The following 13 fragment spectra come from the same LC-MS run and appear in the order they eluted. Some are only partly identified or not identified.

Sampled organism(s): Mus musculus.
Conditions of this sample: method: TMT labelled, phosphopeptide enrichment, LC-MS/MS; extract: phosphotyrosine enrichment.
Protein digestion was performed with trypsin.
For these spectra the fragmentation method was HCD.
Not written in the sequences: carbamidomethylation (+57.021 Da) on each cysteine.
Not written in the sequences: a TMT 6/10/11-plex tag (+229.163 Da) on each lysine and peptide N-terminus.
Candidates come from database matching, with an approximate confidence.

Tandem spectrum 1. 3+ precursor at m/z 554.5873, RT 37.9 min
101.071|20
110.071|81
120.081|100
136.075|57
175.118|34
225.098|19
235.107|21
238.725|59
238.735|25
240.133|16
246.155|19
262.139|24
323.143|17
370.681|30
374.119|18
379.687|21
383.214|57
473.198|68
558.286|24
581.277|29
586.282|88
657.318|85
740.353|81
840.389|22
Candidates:
1. Y[Phospho]LATASTM[Oxidation]DHAR | very strong
Modified residues: phosphorylation on Y1 and oxidation on M8 | Share of listed intensity explained: 65% | Cleavages seen: 7 of 11 | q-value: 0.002
Labelled peaks: 175.118 -> y1 | 246.155 -> y2 | 383.214 -> y3 | 323.143 -> y5^2 | 473.198 -> b1 | 586.282 -> b2 | 657.318 -> b3 | 581.277 -> y5-CH4SO | 840.389 -> y8-CH4SO | 740.353 -> b4-H2O | 558.286 -> a2 | 110.071 -> immonium H | 136.075 -> immonium Y

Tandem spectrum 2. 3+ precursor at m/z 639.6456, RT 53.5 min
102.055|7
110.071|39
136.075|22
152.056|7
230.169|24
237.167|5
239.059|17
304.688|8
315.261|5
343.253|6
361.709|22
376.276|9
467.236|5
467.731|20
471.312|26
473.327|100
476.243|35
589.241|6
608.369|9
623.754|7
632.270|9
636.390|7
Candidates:
1. IQHNNDY[Phospho]SYPK | moderate
2. IQHNNDYS[Phospho]YPK | very weak
3. IQHNNDYSY[Phospho]PK | very weak
Labelled peaks for the first candidate: 376.276 -> y1 | 473.327 -> y2 | 237.167 -> y2^2 | 636.390 -> y3 | 343.253 -> b1 | 471.312 -> b2 | 608.369 -> b3 | 304.688 -> b3^2 | 361.709 -> b4^2 | 476.243 -> b6^2 | 467.236 -> b6-H2O^2 | 467.731 -> b6-NH3^2 | 589.241 -> b7-NH3^2 | 632.270 -> b8-H2O^2 | 315.261 -> a1 | 110.071 -> immonium H | 136.075 -> immonium Y | 230.169 -> cleaved tag

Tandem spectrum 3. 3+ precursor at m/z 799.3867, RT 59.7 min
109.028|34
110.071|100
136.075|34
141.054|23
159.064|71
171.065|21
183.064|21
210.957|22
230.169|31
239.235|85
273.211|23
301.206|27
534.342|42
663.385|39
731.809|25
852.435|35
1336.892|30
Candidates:
1. APEPNNHTEY[Phospho]ASIETGK | strong
2. APEPNNHT[Phospho]EYASIETGK | very weak
Modified residues: phosphorylation on Y10 | Share of listed intensity explained: 54% | Cleavages seen: 5 of 16
Labelled peaks for the first candidate: 534.342 -> y3 | 663.385 -> y4 | 301.206 -> b1 | 852.435 -> b6 | 731.809 -> b10^2 | 273.211 -> a1 | 110.071 -> immonium H | 136.075 -> immonium Y | 230.169 -> cleaved tag

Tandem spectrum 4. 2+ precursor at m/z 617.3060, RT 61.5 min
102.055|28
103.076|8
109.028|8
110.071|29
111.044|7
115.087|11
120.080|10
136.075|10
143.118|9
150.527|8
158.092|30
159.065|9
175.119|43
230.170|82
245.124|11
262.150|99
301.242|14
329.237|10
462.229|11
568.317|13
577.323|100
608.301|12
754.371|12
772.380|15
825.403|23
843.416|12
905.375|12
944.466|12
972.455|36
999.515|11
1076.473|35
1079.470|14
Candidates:
1. VY[Phospho]VTAESR | very strong
Modified residues: phosphorylation on Y2 | Share of listed intensity explained: 65% | Cleavages seen: 5 of 7 | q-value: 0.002
Labelled peaks: 175.119 -> y1 | 262.150 -> y2 | 462.229 -> y4 | 905.375 -> y7 | 329.237 -> b1 | 772.380 -> b4 | 843.416 -> b5 | 972.455 -> b6 | 158.092 -> y1-NH3 | 245.124 -> y2-NH3 | 754.371 -> b4-H2O | 825.403 -> b5-H2O | 301.242 -> a1 | 944.466 -> a6 | 568.317 -> precursor-H3PO4^2 | 608.301 -> precursor-H2O^2 | 102.055 -> immonium E | 136.075 -> immonium Y | 230.170 -> cleaved tag

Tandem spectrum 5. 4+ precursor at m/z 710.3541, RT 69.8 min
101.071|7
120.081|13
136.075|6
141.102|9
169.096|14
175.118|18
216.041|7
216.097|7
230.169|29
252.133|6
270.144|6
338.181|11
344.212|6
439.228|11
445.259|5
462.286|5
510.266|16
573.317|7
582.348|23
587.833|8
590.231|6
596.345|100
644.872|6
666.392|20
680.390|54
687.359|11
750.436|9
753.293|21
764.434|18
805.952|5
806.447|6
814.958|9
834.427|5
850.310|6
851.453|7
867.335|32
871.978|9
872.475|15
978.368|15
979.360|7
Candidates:
1. NTQNFKPAPATNTQNY[Phospho]ATYR | strong
2. NTQNFKPAPATNTQNYATY[Phospho]R | very weak
Modified residues: phosphorylation on Y16 | Share of listed intensity explained: 87% | Cleavages seen: 17 of 19 | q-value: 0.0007
Labelled peaks for the first candidate: 175.118 -> y1 | 338.181 -> y2 | 439.228 -> y3 | 510.266 -> y4 | 753.293 -> y5 | 867.335 -> y6 | 344.212 -> b1 | 445.259 -> b2 | 573.317 -> b3 | 687.359 -> b4 | 834.427 -> b5 | 596.345 -> b6^2 | 644.872 -> b7^2 | 680.390 -> b8^2 | 764.434 -> b10^2 | 814.958 -> b11^2 | 871.978 -> b12^2 | 850.310 -> y6-NH3 | 978.368 -> y7-NH3 | 587.833 -> b6-NH3^2 | 805.952 -> b11-H2O^2 | 806.447 -> b11-NH3^2 | 141.102 -> internal-PA-CO | 169.096 -> internal-PA | 216.097 -> internal-TN | 252.133 -> internal-PAT-H2O | 270.144 -> internal-PAT | 101.071 -> immonium Q | 120.081 -> immonium F | 136.075 -> immonium Y | 216.041 -> immonium Y(ph) | 230.169 -> cleaved tag | 872.475 -> b12^2 iso1

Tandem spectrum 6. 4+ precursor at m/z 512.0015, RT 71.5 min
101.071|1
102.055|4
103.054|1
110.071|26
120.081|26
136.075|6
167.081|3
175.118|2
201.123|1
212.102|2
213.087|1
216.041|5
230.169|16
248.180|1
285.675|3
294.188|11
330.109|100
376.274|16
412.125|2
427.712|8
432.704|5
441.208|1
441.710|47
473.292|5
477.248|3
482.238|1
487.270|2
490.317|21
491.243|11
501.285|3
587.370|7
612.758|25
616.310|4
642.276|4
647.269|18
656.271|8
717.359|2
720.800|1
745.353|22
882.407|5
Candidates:
1. AGEEEHVY[Phospho]SFPNK | strong
Modified residues: phosphorylation on Y8 | Share of listed intensity explained: 69% | Cleavages seen: 10 of 12 | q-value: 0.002
Labelled peaks: 376.274 -> y1 | 490.317 -> y2 | 587.370 -> y3 | 294.188 -> y3^2 | 487.270 -> b3 | 616.310 -> b4 | 745.353 -> b5 | 882.407 -> b6 | 441.710 -> b6^2 | 491.243 -> b7^2 | 612.758 -> b8^2 | 656.271 -> b9^2 | 473.292 -> y2-NH3 | 285.675 -> y3-NH3^2 | 432.704 -> b6-H2O^2 | 482.238 -> b7-H2O^2 | 647.269 -> b9-H2O^2 | 720.800 -> b10-H2O^2 | 717.359 -> a5 | 212.102 -> internal-PN | 102.055 -> immonium E | 110.071 -> immonium H | 120.081 -> immonium F | 136.075 -> immonium Y | 216.041 -> immonium Y(ph) | 230.169 -> cleaved tag

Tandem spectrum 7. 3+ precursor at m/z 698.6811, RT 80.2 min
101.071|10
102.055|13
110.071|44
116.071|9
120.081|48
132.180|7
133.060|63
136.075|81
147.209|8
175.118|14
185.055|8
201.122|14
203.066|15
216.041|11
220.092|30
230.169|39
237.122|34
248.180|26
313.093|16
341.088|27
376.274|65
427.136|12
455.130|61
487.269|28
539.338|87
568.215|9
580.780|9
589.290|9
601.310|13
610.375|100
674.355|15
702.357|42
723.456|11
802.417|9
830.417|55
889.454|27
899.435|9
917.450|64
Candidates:
1. QENTQSPY[Phospho]NLAYK | very strong
Modified residues: phosphorylation on Y8 | Share of listed intensity explained: 70% | Cleavages seen: 9 of 12 | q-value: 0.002
Labelled peaks: 376.274 -> y1 | 539.338 -> y2 | 610.375 -> y3 | 723.456 -> y4 | 589.290 -> y7^2 | 487.269 -> b2 | 601.310 -> b3 | 702.357 -> b4 | 830.417 -> b5 | 917.450 -> b6 | 580.780 -> y7-NH3^2 | 899.435 -> b6-H2O | 802.417 -> a5 | 889.454 -> a6 | 313.093 -> internal-PY[Phospho]-CO | 341.088 -> internal-PY[Phospho] | 455.130 -> internal-PY[Phospho]N | 568.215 -> internal-PY[Phospho]NL | 101.071 -> immonium Q | 102.055 -> immonium E | 136.075 -> immonium Y | 216.041 -> immonium Y(ph) | 230.169 -> cleaved tag

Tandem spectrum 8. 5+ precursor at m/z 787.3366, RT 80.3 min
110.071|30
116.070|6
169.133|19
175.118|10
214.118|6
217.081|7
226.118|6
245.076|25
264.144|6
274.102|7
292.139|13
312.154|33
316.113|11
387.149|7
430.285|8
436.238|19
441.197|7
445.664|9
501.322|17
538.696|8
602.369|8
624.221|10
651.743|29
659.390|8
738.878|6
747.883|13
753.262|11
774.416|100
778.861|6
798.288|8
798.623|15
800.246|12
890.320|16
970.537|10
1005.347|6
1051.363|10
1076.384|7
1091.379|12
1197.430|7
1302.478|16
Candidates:
1. TVATGDPVDEAAALPGHPQDTY[Phospho]DPEADHECCER | moderate
2. TVATGDPVDEAAALPGHPQDT[Phospho]YDPEADHECCER | very weak
Labelled peaks for the first candidate: 175.118 -> y1 | 624.221 -> y4 | 753.262 -> y5 | 890.320 -> y6 | 445.664 -> y6^2 | 1005.347 -> y7 | 1076.384 -> y8 | 538.696 -> y8^2 | 1302.478 -> y10 | 651.743 -> y10^2 | 1051.363 -> y16^2 | 798.288 -> y19^3 | 430.285 -> b2 | 501.322 -> b3 | 602.369 -> b4 | 659.390 -> b5 | 774.416 -> b6 | 970.537 -> b8 | 214.118 -> internal-AAA | 217.081 -> internal-DT | 226.118 -> internal-PQ | 245.076 -> internal-DE | 274.102 -> internal-TGD | 292.139 -> internal-PGH | 312.154 -> internal-DPV | 316.113 -> internal-DEA | 387.149 -> internal-DEAA | 441.197 -> internal-PVDE | 800.246 -> internal-PQDTY[Phospho]D | 110.071 -> immonium H | 798.623 -> y19^3 iso1

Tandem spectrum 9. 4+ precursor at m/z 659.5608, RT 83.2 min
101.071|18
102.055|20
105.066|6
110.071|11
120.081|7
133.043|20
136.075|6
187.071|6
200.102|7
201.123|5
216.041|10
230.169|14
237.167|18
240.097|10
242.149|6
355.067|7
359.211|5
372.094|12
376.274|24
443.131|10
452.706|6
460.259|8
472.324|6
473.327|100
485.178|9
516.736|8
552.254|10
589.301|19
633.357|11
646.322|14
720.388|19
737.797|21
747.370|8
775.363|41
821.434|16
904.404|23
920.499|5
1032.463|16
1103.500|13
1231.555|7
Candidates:
1. ETEGEEQAQY[Phospho]LQVTSCPK | very strong
Modified residues: phosphorylation on Y10 | Share of listed intensity explained: 84% | Cleavages seen: 15 of 17 | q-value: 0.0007
Labelled peaks: 376.274 -> y1 | 473.327 -> y2 | 237.167 -> y2^2 | 633.357 -> y3 | 720.388 -> y4 | 821.434 -> y5 | 920.499 -> y6 | 359.211 -> b1 | 460.259 -> b2 | 589.301 -> b3 | 646.322 -> b4 | 775.363 -> b5 | 904.404 -> b6 | 1032.463 -> b7 | 1103.500 -> b8 | 1231.555 -> b9 | 747.370 -> a5 | 187.071 -> internal-EG | 200.102 -> internal-QA | 201.123 -> internal-VT | 242.149 -> internal-LQ | 372.094 -> internal-QY[Phospho] | 443.131 -> internal-AQY[Phospho] | 485.178 -> internal-QY[Phospho]L | 101.071 -> immonium Q | 102.055 -> immonium E | 133.043 -> immonium C(cam) | 136.075 -> immonium Y | 216.041 -> immonium Y(ph) | 230.169 -> cleaved tag

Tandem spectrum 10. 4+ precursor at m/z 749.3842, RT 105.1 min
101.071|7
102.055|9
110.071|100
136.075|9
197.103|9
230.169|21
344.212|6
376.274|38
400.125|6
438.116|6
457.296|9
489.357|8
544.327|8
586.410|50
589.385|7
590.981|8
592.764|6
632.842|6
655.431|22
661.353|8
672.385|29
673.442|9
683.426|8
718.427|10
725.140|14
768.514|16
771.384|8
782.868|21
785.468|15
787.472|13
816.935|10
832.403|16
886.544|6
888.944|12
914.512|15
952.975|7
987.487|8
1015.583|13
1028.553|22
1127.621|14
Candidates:
1. NLSQIENVHGY[Phospho]VLQSHIS[Phospho]PLK | strong
Modified residues: phosphorylation on Y11 and phosphorylation on S18 | Share of listed intensity explained: 82% | Cleavages seen: 17 of 20 | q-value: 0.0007
Labelled peaks: 376.274 -> y1 | 489.357 -> y2 | 586.410 -> y3 | 344.212 -> b1 | 457.296 -> b2 | 544.327 -> b3 | 672.385 -> b4 | 785.468 -> b5 | 914.512 -> b6 | 1028.553 -> b7 | 1127.621 -> b8 | 632.842 -> b9^2 | 661.353 -> b10^2 | 782.868 -> b11^2 | 832.403 -> b12^2 | 888.944 -> b13^2 | 952.975 -> b14^2 | 655.431 -> y4-H3PO4 | 768.514 -> y5-H3PO4 | 816.935 -> y12-H3PO4^2 | 987.487 -> b15-H2O^2 | 400.125 -> internal-GY[Phospho]V | 438.116 -> internal-HGY[Phospho] | 101.071 -> immonium Q | 102.055 -> immonium E | 110.071 -> immonium H | 136.075 -> immonium Y | 230.169 -> cleaved tag

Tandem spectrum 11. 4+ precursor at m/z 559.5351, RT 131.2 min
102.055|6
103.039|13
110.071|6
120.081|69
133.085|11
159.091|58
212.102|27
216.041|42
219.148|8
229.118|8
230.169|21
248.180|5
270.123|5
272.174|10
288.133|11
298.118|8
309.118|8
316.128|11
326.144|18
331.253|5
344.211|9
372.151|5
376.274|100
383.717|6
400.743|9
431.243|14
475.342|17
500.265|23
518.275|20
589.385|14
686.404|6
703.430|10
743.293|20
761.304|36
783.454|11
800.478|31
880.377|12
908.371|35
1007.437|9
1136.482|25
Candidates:
1. NSSY[Phospho]FVEWIPNNVK | very strong
Modified residues: phosphorylation on Y4 | Share of listed intensity explained: 89% | Cleavages seen: 12 of 13 | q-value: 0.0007
Labelled peaks: 376.274 -> y1 | 475.342 -> y2 | 589.385 -> y3 | 703.430 -> y4 | 800.478 -> y5 | 400.743 -> y5^2 | 344.211 -> b1 | 431.243 -> b2 | 518.275 -> b3 | 761.304 -> b4 | 908.371 -> b5 | 1007.437 -> b6 | 1136.482 -> b7 | 686.404 -> y4-NH3 | 783.454 -> y5-NH3 | 500.265 -> b3-H2O | 743.293 -> b4-H2O | 880.377 -> a5 | 212.102 -> internal-PN | 229.118 -> internal-VE | 288.133 -> internal-EW-CO | 298.118 -> internal-EW-H2O | 316.128 -> internal-EW | 326.144 -> internal-PNN | 102.055 -> immonium E | 120.081 -> immonium F | 159.091 -> immonium W | 216.041 -> immonium Y(ph) | 230.169 -> cleaved tag

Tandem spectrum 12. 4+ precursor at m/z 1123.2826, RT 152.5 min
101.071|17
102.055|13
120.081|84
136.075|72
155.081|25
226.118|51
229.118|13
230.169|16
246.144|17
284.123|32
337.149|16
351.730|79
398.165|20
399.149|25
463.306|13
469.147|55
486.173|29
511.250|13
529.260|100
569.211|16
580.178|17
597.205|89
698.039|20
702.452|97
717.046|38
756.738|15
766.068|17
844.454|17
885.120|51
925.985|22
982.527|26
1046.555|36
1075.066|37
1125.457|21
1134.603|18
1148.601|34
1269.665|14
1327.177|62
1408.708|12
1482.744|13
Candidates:
1. KDPEERPTFEYLQGFLEDYFTATEPQY[Phospho]QPGENL | strong
Modified residues: phosphorylation on Y27 | Share of listed intensity explained: 88% | Cleavages seen: 13 of 32 | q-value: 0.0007
Labelled peaks: 246.144 -> y2 | 529.260 -> y5 | 1125.457 -> y9 | 702.452 -> b2 | 351.730 -> b2^2 | 844.454 -> b10^2 | 925.985 -> b11^2 | 982.527 -> b12^2 | 1046.555 -> b13^2 | 698.039 -> b13^3 | 1075.066 -> b14^2 | 717.046 -> b14^3 | 1148.601 -> b15^2 | 766.068 -> b15^3 | 1269.665 -> b17^2 | 1327.177 -> b18^2 | 885.120 -> b18^3 | 1408.708 -> b19^2 | 229.118 -> y2-NH3 | 511.250 -> y5-H2O | 155.081 -> internal-PG | 226.118 -> internal-PQ | 284.123 -> internal-PGE | 398.165 -> internal-PGEN | 469.147 -> internal-PQY[Phospho] | 597.205 -> internal-PQY[Phospho]Q | 101.071 -> immonium Q | 102.055 -> immonium E | 120.081 -> immonium F | 136.075 -> immonium Y | 230.169 -> cleaved tag

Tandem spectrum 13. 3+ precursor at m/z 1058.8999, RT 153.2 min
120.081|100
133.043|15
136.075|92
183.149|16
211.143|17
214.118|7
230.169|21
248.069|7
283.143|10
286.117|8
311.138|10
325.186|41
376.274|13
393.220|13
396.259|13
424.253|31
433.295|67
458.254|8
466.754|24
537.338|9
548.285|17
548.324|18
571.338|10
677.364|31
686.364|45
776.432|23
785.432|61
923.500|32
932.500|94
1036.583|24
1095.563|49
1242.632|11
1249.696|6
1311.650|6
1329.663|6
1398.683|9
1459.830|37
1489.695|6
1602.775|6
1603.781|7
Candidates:
1. NNIDVFYFSCLIPLNVLFVEDGK | very strong
Modified residues: only the fixed ones | Share of listed intensity explained: 92% | Cleavages seen: 19 of 22 | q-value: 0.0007
Labelled peaks: 376.274 -> y1 | 433.295 -> y2 | 548.324 -> y3 | 677.364 -> y4 | 776.432 -> y5 | 923.500 -> y6 | 1036.583 -> y7 | 1249.696 -> y9 | 1459.830 -> y11 | 458.254 -> b2 | 571.338 -> b3 | 686.364 -> b4 | 785.432 -> b5 | 932.500 -> b6 | 1095.563 -> b7 | 1242.632 -> b8 | 1329.663 -> b9 | 1489.695 -> b10 | 1602.775 -> b11 | 1311.650 -> b9-H2O | 183.149 -> internal-IP-CO | 211.143 -> internal-IP | 214.118 -> internal-NV | 248.069 -> internal-SC | 283.143 -> internal-FY-CO | 311.138 -> internal-FY | 325.186 -> internal-PLN | 424.253 -> internal-PLNV | 537.338 -> internal-PLNVL | 120.081 -> immonium F | 133.043 -> immonium C(cam) | 136.075 -> immonium Y | 230.169 -> cleaved tag | 1603.781 -> b11 iso1